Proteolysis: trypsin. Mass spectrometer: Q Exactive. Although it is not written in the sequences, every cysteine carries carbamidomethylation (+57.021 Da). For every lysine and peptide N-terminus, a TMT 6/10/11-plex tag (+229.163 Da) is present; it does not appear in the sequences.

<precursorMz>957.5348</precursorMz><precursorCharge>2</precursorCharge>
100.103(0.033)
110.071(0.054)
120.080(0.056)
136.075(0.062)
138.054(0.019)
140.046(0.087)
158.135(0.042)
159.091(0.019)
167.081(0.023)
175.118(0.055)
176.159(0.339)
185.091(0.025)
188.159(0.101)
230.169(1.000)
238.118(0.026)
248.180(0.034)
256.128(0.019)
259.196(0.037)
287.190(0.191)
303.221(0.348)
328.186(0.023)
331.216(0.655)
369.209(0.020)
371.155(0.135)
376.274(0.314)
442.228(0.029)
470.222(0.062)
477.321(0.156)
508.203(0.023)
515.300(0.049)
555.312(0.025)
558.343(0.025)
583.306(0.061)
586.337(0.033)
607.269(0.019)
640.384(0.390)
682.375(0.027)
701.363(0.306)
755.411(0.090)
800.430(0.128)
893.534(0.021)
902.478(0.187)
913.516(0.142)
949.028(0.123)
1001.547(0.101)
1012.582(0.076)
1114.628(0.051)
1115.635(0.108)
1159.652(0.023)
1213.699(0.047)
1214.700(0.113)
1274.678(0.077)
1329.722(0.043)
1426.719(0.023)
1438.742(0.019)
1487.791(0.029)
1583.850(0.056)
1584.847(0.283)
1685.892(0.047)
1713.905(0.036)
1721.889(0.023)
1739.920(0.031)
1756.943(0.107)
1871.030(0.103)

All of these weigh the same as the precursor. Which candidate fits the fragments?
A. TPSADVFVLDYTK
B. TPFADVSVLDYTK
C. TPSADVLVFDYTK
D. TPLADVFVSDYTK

Chosen: C (TPSADVLVFDYTK). Matches among the b and y ions: 14 for A, 8 for B, 18 for C and 8 for D.

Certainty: 99%
Identified fragments: immonium F (120.080), immonium Y (136.075), internal PS-H2O (167.081), internal PS (185.091), whole tag (230.169), internal PSA-H2O (238.118), internal PSA (256.128), a1 (303.221), internal DVL (328.186), b1 (331.216), internal PSAD (371.155), y1 (376.274), internal PSADV (470.222), y2 (477.321), b3 (515.300), a4 (558.343), internal PSADVL (583.306), b4 (586.337), y3 (640.384), b5 (701.363), y4 (755.411), b6 (800.430), y5 (902.478), b7 (913.516), y6 (1001.547), b8 (1012.582), y7 (1114.628), b9 (1159.652), y8 (1213.699), b10 (1274.678), y12 (1583.850)